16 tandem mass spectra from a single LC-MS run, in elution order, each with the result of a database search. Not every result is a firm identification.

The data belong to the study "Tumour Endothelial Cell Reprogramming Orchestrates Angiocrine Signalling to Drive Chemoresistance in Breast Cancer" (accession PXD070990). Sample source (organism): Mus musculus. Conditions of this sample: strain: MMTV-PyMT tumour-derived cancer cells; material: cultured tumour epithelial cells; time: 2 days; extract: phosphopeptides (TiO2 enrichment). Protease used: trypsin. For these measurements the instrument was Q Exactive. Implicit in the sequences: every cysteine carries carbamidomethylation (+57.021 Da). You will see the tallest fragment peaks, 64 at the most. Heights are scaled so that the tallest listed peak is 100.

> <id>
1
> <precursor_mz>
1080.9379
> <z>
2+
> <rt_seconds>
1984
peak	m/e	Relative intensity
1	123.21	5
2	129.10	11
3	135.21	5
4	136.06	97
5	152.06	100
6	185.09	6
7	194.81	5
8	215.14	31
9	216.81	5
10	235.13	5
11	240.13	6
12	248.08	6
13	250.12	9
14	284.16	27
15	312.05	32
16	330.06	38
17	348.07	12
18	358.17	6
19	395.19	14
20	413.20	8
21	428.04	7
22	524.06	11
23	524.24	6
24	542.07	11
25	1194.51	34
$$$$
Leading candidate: AAQSPQQHSSGDPTEEES(ph)PV (prob. 85%)
Precursor neutral mass: 2159.861 Da
Assigned peaks: 215.14 -> y2+, 284.16 -> y3-H3PO4+, 358.17 -> b4+, 413.20 -> y4-H3PO4+, 1194.51 -> b12+

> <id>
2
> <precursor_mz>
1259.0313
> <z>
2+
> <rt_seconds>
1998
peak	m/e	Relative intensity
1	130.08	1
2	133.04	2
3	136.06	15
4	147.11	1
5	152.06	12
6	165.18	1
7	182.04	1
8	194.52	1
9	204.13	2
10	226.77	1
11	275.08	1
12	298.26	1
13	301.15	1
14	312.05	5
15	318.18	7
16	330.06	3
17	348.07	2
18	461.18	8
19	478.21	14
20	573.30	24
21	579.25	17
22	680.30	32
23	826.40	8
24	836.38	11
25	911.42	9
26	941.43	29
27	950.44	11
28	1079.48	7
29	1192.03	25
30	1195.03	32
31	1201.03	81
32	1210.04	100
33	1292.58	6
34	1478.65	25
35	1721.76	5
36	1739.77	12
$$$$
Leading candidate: LSSERPS(ph)SDGEGGVENGVTTCNGK (prob. 50%); or LSSERPSS(ph)DGEGGVENGVTTCNGK (prob. 40%)
Precursor neutral mass: 2516.048 Da
Assigned peaks (top candidate): 130.08 -> y1-NH3+, 133.04 -> imm(C(cam)), 147.11 -> y1+, 204.13 -> y2+, 275.08 -> int(CN), 301.15 -> y3-NH3+, 318.18 -> y3+, 461.18 -> y4-NH3+, 478.21 -> y4+, 573.30 -> b5+, 579.25 -> y5+, 680.30 -> y6+, 826.40 -> b8-H3PO4+, 836.38 -> y8+, 941.43 -> b9-H3PO4+, 950.44 -> y9+, 1079.48 -> y10+, 1210.04 -> parent-H3PO4++, 1292.58 -> y13+, 1478.65 -> y15+, 1739.77 -> b18-H3PO4+

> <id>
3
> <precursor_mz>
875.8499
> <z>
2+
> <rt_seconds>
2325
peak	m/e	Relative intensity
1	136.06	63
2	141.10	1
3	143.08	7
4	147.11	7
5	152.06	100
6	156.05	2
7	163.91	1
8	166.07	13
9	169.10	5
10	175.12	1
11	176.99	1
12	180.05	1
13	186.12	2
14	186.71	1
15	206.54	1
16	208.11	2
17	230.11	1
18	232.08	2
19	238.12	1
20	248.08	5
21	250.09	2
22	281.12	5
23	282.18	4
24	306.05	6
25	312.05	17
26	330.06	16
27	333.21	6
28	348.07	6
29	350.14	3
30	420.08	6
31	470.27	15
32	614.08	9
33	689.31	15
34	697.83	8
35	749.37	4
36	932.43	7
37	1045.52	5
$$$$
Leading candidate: AASS(ph)PNLS(ph)NGETESVK (prob. 85%)
Precursor neutral mass: 1749.685 Da
Assigned peaks: 143.08 -> b2+, 147.11 -> y1+, 230.11 -> b3+, 333.21 -> y3+, 749.37 -> y7+, 932.43 -> y9-H3PO4+, 1045.52 -> y10-H3PO4+

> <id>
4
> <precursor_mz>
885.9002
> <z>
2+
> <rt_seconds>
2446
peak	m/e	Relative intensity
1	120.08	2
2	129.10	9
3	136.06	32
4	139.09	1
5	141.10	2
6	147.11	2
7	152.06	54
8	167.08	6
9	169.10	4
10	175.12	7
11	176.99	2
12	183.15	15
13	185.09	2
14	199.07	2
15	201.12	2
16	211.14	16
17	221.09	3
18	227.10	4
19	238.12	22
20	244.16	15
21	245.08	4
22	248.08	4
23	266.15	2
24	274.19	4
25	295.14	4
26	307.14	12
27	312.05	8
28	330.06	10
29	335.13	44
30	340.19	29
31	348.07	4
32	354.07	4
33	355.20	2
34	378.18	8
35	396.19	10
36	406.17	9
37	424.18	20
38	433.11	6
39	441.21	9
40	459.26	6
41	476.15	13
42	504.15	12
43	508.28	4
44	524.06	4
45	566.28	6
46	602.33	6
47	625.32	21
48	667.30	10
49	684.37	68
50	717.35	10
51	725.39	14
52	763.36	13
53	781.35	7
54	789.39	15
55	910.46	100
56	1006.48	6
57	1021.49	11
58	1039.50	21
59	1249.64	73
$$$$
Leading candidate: EGS(ph)PAPLEPEPGASQPK (prob. 99%)
Precursor neutral mass: 1769.786 Da
Assigned peaks: 129.10 -> y1-H2O+, 141.10 -> int(PA-CO), 147.11 -> y1+, 169.10 -> int(PA), 183.15 -> int(PL-CO), 211.14 -> int(PL), 227.10 -> int(EP), 244.16 -> y2+, 266.15 -> int(PAP), 340.19 -> int(PLE), 354.07 -> b3+, 355.20 -> y3-NH3+, 424.18 -> b5-H3PO4+, 433.11 -> b4-H2O+, 441.21 -> int(PGASQ), 459.26 -> y4+, 504.15 -> b5-H2O+, 508.28 -> int(PAPLE), 566.28 -> int(PLEPE), 625.32 -> y12++, 684.37 -> y7+, 763.36 -> b8-H3PO4+, 910.46 -> y9+, 1021.49 -> y10-H2O+, 1039.50 -> y10+, 1249.64 -> y12+

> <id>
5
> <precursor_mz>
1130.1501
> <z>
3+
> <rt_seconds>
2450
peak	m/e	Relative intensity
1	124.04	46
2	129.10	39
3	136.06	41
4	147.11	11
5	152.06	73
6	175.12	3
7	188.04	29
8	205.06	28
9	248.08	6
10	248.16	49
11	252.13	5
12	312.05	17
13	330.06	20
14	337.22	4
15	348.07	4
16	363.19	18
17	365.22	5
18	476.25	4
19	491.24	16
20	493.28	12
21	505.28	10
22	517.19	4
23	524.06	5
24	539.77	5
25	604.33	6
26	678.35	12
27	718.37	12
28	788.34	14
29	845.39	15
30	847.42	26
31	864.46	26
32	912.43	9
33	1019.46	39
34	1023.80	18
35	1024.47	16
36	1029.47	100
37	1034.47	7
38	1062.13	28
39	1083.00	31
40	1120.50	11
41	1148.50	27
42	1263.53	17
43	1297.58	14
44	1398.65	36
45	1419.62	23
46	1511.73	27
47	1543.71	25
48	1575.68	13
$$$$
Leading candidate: GM(ox)PPGLQGQSVSSGSSEIKS(ph)DDEGDENLQDTK (prob. 85%)
Precursor neutral mass: 3387.428 Da
Assigned peaks: 129.10 -> y1-H2O+, 147.11 -> y1+, 205.06 -> b2+, 248.16 -> y2+, 252.13 -> int(PPG), 363.19 -> y3+, 365.22 -> int(PPGL), 491.24 -> y4+, 493.28 -> int(PPGLQ), 505.28 -> b6-CH4SO+, 604.33 -> y5+, 718.37 -> y6+, 788.34 -> y14-H3PO4++, 847.42 -> y7+, 1019.46 -> y9+, 1062.13 -> y30+++, 1148.50 -> y10+, 1263.53 -> y11+, 1297.58 -> y25-H3PO4++, 1543.71 -> y30-H3PO4++, 1575.68 -> y14-H3PO4+

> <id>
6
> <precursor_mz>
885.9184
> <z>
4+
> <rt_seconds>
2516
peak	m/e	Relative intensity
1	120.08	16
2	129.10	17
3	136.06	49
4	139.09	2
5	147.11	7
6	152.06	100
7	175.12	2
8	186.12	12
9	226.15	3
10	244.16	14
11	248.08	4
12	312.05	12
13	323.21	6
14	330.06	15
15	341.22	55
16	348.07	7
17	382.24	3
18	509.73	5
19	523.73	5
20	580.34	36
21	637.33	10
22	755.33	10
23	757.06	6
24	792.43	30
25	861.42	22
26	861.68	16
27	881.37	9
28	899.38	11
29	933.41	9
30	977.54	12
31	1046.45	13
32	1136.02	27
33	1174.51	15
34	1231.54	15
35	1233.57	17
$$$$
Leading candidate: GS(ph)IDREDGSFQGPTGNQHIYQPVGKPDPAAPPK (prob. 70%); or GSIDREDGS(ph)FQGPTGNQHIYQPVGKPDPAAPPK (prob. 20%)
Precursor neutral mass: 3539.644 Da
Assigned peaks (top candidate): 120.08 -> imm(F), 129.10 -> y1-H2O+, 147.11 -> y1+, 186.12 -> int(GK), 226.15 -> y2-H2O+, 244.16 -> y2+, 323.21 -> y3-H2O+, 341.22 -> y3+, 382.24 -> int(PVGK), 523.73 -> b10-H3PO4++, 580.34 -> y6+, 755.33 -> b7-H3PO4+, 757.06 -> y22+++, 792.43 -> y8+, 861.42 -> parent-H3PO4++++, 861.68 -> parent-H3PO4++++ 13C, 899.38 -> b9-H3PO4+, 933.41 -> b18-H3PO4++, 977.54 -> y10+, 1046.45 -> b10-H3PO4+, 1174.51 -> b11-H3PO4+, 1231.54 -> b12-H3PO4+, 1233.57 -> b23-H3PO4++

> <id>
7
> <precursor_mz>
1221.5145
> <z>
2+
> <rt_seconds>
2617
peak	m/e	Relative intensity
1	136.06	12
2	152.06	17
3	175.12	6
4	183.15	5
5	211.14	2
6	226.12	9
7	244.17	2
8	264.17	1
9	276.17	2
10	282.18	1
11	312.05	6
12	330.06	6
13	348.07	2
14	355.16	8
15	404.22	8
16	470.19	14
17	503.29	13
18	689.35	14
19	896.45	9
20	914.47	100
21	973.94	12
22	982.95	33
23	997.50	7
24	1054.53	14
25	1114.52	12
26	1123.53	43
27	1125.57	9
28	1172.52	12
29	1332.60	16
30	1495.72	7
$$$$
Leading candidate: LPAPQEDTAS(ph)EAGT(ph)PQGEVQTR (prob. 60%); or LPAPQEDT(ph)ASEAGT(ph)PQGEVQTR (prob. 35%)
Precursor neutral mass: 2441.014 Da
Assigned peaks (top candidate): 175.12 -> y1+, 183.15 -> a2+, 211.14 -> b2+, 226.12 -> int(PQ), 264.17 -> b3-H2O+, 276.17 -> y2+, 282.18 -> b3+, 355.16 -> int(PQE), 404.22 -> y3+, 470.19 -> int(PQED), 503.29 -> y4+, 689.35 -> y6+, 896.45 -> y8-H2O+, 914.47 -> y8+, 997.50 -> y9-H3PO4+, 1054.53 -> y10-H3PO4+, 1125.57 -> y11-H3PO4+, 1172.52 -> parent-H3PO4++

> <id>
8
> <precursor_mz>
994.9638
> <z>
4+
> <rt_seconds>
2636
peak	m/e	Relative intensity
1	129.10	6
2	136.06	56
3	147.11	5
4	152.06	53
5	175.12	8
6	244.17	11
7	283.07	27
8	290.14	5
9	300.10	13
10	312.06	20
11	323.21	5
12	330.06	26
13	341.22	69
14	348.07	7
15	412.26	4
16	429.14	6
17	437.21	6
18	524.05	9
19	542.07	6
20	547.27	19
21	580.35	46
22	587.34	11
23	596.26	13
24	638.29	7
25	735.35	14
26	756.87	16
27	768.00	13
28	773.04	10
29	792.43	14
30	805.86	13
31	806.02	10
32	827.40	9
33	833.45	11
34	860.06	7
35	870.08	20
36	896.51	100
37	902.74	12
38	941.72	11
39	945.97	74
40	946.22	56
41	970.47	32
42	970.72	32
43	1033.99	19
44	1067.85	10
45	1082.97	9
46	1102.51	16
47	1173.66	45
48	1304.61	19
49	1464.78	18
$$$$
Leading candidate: LS(ph)RGS(ph)IDREDGSFQGPTGNQHIYQPVGKPDPAAPPK (prob. 75%); or LS(ph)RGSIDREDGS(ph)FQGPTGNQHIYQPVGKPDPAAPPK (prob. 5%); or LSRGS(ph)IDREDGS(ph)FQGPTGNQHIYQPVGKPDPAAPPK (prob. 5%)
Precursor neutral mass: 3975.826 Da
Assigned peaks (top candidate): 129.10 -> y1-H2O+, 147.11 -> y1+, 244.17 -> y2+, 323.21 -> y3-H2O+, 341.22 -> y3+, 412.26 -> y4+, 580.35 -> y6+, 587.34 -> y12++, 596.26 -> b10-H3PO4++, 792.43 -> y8+, 805.86 -> b14-H3PO4++, 970.47 -> parent-H3PO4++++, 970.72 -> parent-H3PO4++++ 13C, 1082.97 -> b20-H3PO4++, 1173.66 -> y12+, 1464.78 -> y14+

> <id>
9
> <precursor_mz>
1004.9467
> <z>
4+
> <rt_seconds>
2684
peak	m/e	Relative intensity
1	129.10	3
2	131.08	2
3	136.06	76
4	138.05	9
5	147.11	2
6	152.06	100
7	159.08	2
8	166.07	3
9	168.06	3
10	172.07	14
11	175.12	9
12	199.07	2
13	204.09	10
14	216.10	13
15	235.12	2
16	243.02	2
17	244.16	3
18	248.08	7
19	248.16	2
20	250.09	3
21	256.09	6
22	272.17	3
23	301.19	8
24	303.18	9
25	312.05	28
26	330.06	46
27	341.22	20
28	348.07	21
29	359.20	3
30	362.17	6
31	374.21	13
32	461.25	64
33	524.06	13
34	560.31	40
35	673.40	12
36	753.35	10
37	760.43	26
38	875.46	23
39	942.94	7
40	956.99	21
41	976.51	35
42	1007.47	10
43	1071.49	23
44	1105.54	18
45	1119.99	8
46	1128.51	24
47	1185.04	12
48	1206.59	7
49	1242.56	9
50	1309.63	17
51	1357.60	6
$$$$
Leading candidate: TGGIGDSRPPSFHPHASGGS(ph)QENLDNDTETDSLVSAQR (prob. 40%); or TGGIGDSRPPSFHPHAS(ph)GGSQENLDNDTETDSLVSAQR (prob. 40%); or TGGIGDS(ph)RPPSFHPHASGGSQENLDNDTETDSLVSAQR (prob. 10%); or TGGIGDSRPPS(ph)FHPHASGGSQENLDNDTETDSLVSAQR (prob. 10%)
Precursor neutral mass: 4015.758 Da
Assigned peaks (top candidate): 131.08 -> a2+, 159.08 -> b2+, 175.12 -> y1+, 216.10 -> b3+, 235.12 -> int(HP), 303.18 -> y2+, 374.21 -> y3+, 461.25 -> y4+, 560.31 -> y5+, 673.40 -> y6+, 760.43 -> y7+, 875.46 -> y8+, 942.94 -> b20-H3PO4++, 976.51 -> y9+, 1007.47 -> b11-H2O+, 1071.49 -> b22-H3PO4++, 1105.54 -> y10+, 1128.51 -> b23-H3PO4++, 1185.04 -> b24-H3PO4++, 1206.59 -> y11+, 1242.56 -> b25-H3PO4++, 1309.63 -> b13+

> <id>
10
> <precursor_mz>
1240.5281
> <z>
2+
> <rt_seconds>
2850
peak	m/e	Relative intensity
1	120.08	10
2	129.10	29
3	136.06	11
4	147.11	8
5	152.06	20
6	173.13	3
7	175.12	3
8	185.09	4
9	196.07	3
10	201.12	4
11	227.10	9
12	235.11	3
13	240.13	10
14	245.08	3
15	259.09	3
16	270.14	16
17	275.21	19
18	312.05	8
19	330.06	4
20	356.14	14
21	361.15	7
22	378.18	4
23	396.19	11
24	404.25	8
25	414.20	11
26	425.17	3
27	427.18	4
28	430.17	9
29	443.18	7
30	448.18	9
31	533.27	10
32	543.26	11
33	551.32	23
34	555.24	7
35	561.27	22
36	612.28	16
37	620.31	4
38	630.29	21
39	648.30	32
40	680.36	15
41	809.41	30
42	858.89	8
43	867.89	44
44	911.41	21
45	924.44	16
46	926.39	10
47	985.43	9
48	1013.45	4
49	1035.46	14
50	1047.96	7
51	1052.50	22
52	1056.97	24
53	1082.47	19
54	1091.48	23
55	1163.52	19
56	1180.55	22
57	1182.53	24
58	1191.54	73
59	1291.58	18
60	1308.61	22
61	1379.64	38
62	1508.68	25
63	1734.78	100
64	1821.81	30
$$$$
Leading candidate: SLS(ph)SGFSPEEAQQQDEEFEKK (prob. 60%); or SLSS(ph)GFSPEEAQQQDEEFEKK (prob. 40%)
Precursor neutral mass: 2479.042 Da
Assigned peaks (top candidate): 120.08 -> imm(F), 129.10 -> y1-H2O+, 147.11 -> y1+, 173.13 -> a2+, 185.09 -> int(SP), 201.12 -> b2+, 227.10 -> int(PE), 235.11 -> int(FS), 245.08 -> int(DE), 259.09 -> int(EE), 270.14 -> b3-H3PO4+, 275.21 -> y2+, 356.14 -> int(PEE), 404.25 -> y3+, 414.20 -> b5-H3PO4+, 427.18 -> int(PEEA), 443.18 -> int(SPEE), 551.32 -> y4+, 555.24 -> int(PEEAQ), 561.27 -> b6-H3PO4+, 648.30 -> b7-H3PO4+, 680.36 -> y5+, 809.41 -> y6+, 858.89 -> y14-H2O++, 867.89 -> y14++, 911.41 -> y15++, 924.44 -> y7+, 1013.45 -> y17++, 1035.46 -> y8-NH3+, 1047.96 -> y18-H2O++, 1052.50 -> y8+, 1056.97 -> y18++, 1091.48 -> y19-H3PO4++, 1163.52 -> y9-NH3+, 1180.55 -> y9+, 1191.54 -> parent-H3PO4++, 1291.58 -> y10-NH3+, 1308.61 -> y10+, 1379.64 -> y11+, 1508.68 -> y12+, 1734.78 -> y14+, 1821.81 -> y15+

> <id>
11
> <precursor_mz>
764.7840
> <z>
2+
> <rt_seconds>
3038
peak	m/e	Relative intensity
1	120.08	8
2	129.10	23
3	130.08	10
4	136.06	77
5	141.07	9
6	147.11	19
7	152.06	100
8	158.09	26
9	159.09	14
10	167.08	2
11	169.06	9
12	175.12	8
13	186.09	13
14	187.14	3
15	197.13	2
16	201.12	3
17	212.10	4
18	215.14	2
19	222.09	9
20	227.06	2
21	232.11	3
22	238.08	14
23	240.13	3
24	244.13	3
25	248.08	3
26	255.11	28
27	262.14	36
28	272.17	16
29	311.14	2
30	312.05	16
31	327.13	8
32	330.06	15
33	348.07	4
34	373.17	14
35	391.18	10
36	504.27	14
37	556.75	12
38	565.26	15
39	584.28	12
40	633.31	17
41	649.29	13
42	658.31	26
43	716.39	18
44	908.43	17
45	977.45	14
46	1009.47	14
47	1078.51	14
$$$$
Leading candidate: NAS(ph)TS(ph)FQELEDK (prob. 95%)
Precursor neutral mass: 1527.553 Da
Assigned peaks: 120.08 -> imm(F), 129.10 -> y1-H2O+, 130.08 -> y1-NH3+, 147.11 -> y1+, 158.09 -> a2+, 169.06 -> b2-NH3+, 186.09 -> b2+, 244.13 -> y2-H2O+, 255.11 -> b3-H3PO4+, 262.14 -> y2+, 373.17 -> y3-H2O+, 391.18 -> y3+, 504.27 -> y4+, 633.31 -> y5+, 908.43 -> y7+, 977.45 -> y8-H3PO4+, 1078.51 -> y9-H3PO4+

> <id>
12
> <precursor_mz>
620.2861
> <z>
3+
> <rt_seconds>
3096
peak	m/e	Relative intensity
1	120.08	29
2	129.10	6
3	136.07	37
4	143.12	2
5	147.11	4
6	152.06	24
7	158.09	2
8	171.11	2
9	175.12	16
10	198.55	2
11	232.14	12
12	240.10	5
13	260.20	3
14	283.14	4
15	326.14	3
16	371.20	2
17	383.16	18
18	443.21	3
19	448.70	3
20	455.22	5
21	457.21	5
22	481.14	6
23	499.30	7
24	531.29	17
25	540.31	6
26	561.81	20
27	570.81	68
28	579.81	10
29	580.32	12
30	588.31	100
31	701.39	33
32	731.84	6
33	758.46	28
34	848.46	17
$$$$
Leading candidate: NKSHDS(ph)VYFLGGLEGR (prob. 60%); or NKS(ph)HDSVYFLGGLEGR (prob. 30%)
Precursor neutral mass: 1857.836 Da
Assigned peaks (top candidate): 120.08 -> imm(F), 143.12 -> int(LG-CO), 158.09 -> y1-NH3+, 171.11 -> int(LG), 175.12 -> y1+, 232.14 -> y2+, 326.14 -> b6-H3PO4++, 457.21 -> b8-H3PO4++, 531.29 -> y5+, 588.31 -> y6+, 701.39 -> y7+, 848.46 -> y8+

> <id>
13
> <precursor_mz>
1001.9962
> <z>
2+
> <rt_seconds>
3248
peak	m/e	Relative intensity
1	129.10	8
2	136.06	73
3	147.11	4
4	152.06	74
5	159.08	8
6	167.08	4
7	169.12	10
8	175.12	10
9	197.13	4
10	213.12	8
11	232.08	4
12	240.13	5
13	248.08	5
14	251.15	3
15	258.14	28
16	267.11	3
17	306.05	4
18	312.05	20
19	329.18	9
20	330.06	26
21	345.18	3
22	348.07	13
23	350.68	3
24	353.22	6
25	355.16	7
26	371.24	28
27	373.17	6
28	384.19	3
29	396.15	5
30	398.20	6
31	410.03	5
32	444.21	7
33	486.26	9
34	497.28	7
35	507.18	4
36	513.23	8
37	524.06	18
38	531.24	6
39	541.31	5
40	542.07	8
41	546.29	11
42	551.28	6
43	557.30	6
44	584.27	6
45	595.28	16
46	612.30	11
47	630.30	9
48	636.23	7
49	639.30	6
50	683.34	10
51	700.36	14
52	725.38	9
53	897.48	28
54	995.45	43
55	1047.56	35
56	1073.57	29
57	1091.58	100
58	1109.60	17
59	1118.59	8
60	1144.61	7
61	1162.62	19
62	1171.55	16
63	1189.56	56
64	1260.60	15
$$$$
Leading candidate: SAVLDSGLAPPGEAVTS(ph)PVR (prob. 90%); or SAVLDSGLAPPGEAVT(ph)SPVR (prob. 10%)
Precursor neutral mass: 2001.978 Da
Assigned peaks (top candidate): 159.08 -> b2+, 175.12 -> y1+, 197.13 -> int(PV), 240.13 -> b3-H2O+, 258.14 -> b3+, 329.18 -> int(SGLA), 353.22 -> b4-H2O+, 355.16 -> int(PGEA), 371.24 -> y3+, 373.17 -> int(LDSG), 486.26 -> b5+, 541.31 -> y5-H3PO4+, 546.29 -> y11-H3PO4++, 551.28 -> int(PPGEAV), 595.28 -> y11++, 612.30 -> b7-H2O+, 630.30 -> b7+, 725.38 -> b8-H2O+, 897.48 -> y9-H3PO4+, 995.45 -> y9+, 1047.56 -> b12-H2O+, 1091.58 -> y11-H3PO4+, 1162.62 -> y12-H3PO4+, 1171.55 -> y11-H2O+, 1189.56 -> y11+, 1260.60 -> y12+

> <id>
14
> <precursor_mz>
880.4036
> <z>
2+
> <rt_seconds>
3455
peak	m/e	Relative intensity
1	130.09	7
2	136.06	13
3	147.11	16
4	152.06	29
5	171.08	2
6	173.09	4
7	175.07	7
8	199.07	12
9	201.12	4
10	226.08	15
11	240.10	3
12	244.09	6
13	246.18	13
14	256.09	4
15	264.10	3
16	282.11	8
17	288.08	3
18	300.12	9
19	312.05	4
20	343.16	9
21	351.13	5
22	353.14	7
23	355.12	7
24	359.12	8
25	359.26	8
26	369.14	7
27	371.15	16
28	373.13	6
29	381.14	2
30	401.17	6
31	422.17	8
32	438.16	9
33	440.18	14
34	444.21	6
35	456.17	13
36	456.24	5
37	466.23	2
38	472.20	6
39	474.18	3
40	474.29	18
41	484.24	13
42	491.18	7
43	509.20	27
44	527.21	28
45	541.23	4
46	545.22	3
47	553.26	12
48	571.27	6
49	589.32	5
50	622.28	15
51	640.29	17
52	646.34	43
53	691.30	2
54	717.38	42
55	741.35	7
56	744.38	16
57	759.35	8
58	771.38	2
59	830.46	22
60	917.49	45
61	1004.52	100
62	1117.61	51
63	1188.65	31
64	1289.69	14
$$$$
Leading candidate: SSS(ph)ETALSSLAGDDIVK (prob. 95%)
Precursor neutral mass: 1758.793 Da
Assigned peaks: 130.09 -> y1-NH3+, 147.11 -> y1+, 173.09 -> int(TA), 175.07 -> b2+, 201.12 -> int(LS), 244.09 -> b3-H3PO4+, 246.18 -> y2+, 288.08 -> int(GDD), 359.12 -> int(AGDD), 359.26 -> y3+, 373.13 -> b4-H3PO4+, 401.17 -> int(GDDI), 474.18 -> b5-H3PO4+, 474.29 -> y4+, 545.22 -> b6-H3PO4+, 589.32 -> y5+, 646.34 -> y6+, 717.38 -> y7+, 744.38 -> y15-H3PO4++, 830.46 -> y8+, 917.49 -> y9+, 1004.52 -> y10+, 1117.61 -> y11+, 1188.65 -> y12+, 1289.69 -> y13+

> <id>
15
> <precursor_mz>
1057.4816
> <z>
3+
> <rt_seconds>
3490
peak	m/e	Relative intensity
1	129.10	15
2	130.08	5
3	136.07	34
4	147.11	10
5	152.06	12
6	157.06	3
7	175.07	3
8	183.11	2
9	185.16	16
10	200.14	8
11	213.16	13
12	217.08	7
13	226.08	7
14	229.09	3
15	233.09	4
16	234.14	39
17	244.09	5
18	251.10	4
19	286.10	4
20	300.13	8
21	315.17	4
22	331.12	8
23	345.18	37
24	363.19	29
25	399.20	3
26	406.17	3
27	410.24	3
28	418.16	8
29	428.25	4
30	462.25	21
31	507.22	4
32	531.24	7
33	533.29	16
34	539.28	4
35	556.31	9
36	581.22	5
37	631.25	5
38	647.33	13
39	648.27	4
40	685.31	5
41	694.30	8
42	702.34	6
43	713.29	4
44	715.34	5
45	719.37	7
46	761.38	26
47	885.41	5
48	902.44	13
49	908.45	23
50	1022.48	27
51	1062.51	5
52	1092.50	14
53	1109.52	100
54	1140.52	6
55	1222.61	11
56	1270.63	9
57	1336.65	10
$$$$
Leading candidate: VITNQYNS(ph)PTGLYSSENISNFNNAVESK (prob. 85%); or VITNQYNSPTGLYS(ph)SENISNFNNAVESK (prob. 5%)
Precursor neutral mass: 3169.423 Da
Assigned peaks (top candidate): 129.10 -> y1-H2O+, 130.08 -> y1-NH3+, 136.07 -> imm(Y), 147.11 -> y1+, 157.06 -> int(SS-H2O), 175.07 -> int(SS), 185.16 -> a2+, 213.16 -> b2+, 217.08 -> int(SE), 226.08 -> int(EN-H2O), 229.09 -> int(NN), 233.09 -> int(YS-H2O), 234.14 -> y2+, 244.09 -> int(EN), 251.10 -> int(YS), 300.13 -> int(NNA), 315.17 -> y6-H2O++, 331.12 -> int(SEN), 345.18 -> y3-H2O+, 363.19 -> y3+, 399.20 -> int(NNAV), 410.24 -> b4-H2O+, 418.16 -> int(SSEN), 428.25 -> b4+, 462.25 -> y4+, 507.22 -> int(TNQY), 533.29 -> y5+, 539.28 -> b5-NH3+, 556.31 -> b5+, 647.33 -> y6+, 702.34 -> b6-NH3+, 719.37 -> b6+, 761.38 -> y7+, 902.44 -> b8-H3PO4+, 908.45 -> y8+, 1022.48 -> y9+, 1092.50 -> y10-NH3+, 1109.52 -> y10+, 1222.61 -> y11+, 1270.63 -> b12-H3PO4+, 1336.65 -> y12+

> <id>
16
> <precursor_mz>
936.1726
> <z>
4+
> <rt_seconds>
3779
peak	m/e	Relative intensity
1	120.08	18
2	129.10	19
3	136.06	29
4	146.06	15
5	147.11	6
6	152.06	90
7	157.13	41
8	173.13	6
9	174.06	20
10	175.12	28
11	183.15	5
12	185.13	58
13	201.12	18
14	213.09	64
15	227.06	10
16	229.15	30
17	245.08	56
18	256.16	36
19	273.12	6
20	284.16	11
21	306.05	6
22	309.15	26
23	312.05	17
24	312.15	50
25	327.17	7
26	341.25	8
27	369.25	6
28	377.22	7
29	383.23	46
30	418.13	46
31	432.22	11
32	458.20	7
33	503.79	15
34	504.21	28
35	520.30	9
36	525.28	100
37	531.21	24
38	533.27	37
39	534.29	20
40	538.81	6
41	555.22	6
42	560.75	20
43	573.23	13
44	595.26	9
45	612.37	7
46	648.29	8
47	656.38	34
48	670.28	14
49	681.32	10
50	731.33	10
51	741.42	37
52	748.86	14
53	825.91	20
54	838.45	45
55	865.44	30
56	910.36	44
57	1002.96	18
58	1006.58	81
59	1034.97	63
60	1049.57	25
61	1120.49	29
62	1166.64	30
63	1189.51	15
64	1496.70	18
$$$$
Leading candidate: LAALKDEPQTVPDVPSFGDS(ph)PPLS(ph)PIDM(ox)DTQER (prob. 70%); or LAALKDEPQTVPDVPS(ph)FGDSPPLS(ph)PIDM(ox)DTQER (prob. 20%)
Precursor neutral mass: 3740.661 Da
Assigned peaks (top candidate): 120.08 -> imm(F), 157.13 -> a2+, 175.12 -> y1+, 185.13 -> b2+, 256.16 -> b3+, 284.16 -> int(VPS), 309.15 -> int(PQT-H2O), 312.15 -> int(VPD), 327.17 -> int(PQT), 341.25 -> a4+, 369.25 -> b4+, 432.22 -> y3+, 504.21 -> int(PSFGD), 525.28 -> b10-H2O++, 533.27 -> y4+, 534.29 -> b10++, 560.75 -> y9++, 595.26 -> y10-H3PO4++, 612.37 -> b6+, 648.29 -> y5+, 731.33 -> y6-CH4SO+, 741.42 -> b7+, 748.86 -> y13-H3PO4++, 910.36 -> y7+, 1049.57 -> b10-H2O+, 1120.49 -> y9+, 1166.64 -> b11+, 1189.51 -> y10-H3PO4+, 1496.70 -> y13-H3PO4+